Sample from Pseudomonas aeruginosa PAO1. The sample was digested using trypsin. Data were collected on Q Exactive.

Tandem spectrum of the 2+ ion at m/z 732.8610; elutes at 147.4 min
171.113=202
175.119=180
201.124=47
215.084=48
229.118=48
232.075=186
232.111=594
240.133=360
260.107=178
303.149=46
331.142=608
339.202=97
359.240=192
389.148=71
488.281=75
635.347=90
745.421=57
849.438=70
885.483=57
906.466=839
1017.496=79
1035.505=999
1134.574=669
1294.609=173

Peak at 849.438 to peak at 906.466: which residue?
The match is glycine (G): gap 57.028, residue mass 57.021.

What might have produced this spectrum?
VAC[+57.0215]VEGDVFEALR
Probability: 0.99
Also possible: n/a

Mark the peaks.
y1 175.119, y3 359.240, y4 488.281, y5 635.347, y7 849.438, y8 906.466, y9 1035.505, y10 1134.574, y11 1294.609, b2 171.113, b3 331.142, y9-18 1017.496, a3 303.149, int. VE-28 201.124, int. VE 229.118, int. AC[+57.0215] 232.075, int. C[+57.0215]V-28 232.111, int. C[+57.0215]V 260.107, int. C[+57.0215]VE 389.148

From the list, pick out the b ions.
b2 and b3.